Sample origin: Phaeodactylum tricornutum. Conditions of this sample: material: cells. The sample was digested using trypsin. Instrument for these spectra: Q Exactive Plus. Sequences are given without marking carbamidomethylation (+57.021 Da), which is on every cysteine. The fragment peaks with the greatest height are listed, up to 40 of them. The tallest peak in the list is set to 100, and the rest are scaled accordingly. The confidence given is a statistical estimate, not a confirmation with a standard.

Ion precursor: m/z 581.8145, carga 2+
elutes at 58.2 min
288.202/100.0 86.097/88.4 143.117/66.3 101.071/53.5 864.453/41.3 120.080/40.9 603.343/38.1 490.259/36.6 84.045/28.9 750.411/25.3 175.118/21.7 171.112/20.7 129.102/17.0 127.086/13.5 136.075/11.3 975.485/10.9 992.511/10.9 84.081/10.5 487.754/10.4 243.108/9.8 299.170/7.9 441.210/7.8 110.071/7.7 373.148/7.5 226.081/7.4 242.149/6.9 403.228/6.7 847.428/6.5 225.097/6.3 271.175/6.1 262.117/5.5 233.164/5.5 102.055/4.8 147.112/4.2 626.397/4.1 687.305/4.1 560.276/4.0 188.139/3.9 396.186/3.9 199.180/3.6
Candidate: GLQNFISDLR
Posterior probability: 0.99
Modified residues: none
Theoretical neutral mass: 1161.6142 Da
Precursor error: +0.2 ppm
Share of listed intensity explained: 85%
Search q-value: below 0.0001
Source protein: Uncharacterized protein (PTTT1_LOCUS38522, A0A8J9SEN3)
Residues: 7-16
Taxon: Phaeodactylum tricornutum
Fragment ions:
288.202/100.0 [y2] 86.097/88.4 [immonium L/I] 143.117/66.3 [a2] 101.071/53.5 [immonium Q] 864.453/41.3 [y7] 120.080/40.9 [immonium F] 603.343/38.1 [y5] 490.259/36.6 [y4] 84.045/28.9 [immonium Q-NH3] 750.411/25.3 [y6] 175.118/21.7 [y1] 171.112/20.7 [b2] 129.102/17.0 [?] 127.086/13.5 [?] 136.075/11.3 [?] 975.485/10.9 [y8-NH3] 992.511/10.9 [y8] 84.081/10.5 [?] 487.754/10.4 [y8-H2O++] 243.108/9.8 [internal QN] 299.170/7.9 [b3] 441.210/7.8 [?] 110.071/7.7 [?] 373.148/7.5 [?] 226.081/7.4 [?] 242.149/6.9 [internal LQ] 403.228/6.7 [y3] 847.428/6.5 [y7-NH3] 225.097/6.3 [?] 271.175/6.1 [a3] 262.117/5.5 [internal NF] 233.164/5.5 [?] 102.055/4.8 [?] 147.112/4.2 [?] 626.397/4.1 [?] 687.305/4.1 [?] 560.276/4.0 [b5] 188.139/3.9 [?] 396.186/3.9 [b4-NH3] 199.180/3.6 [?]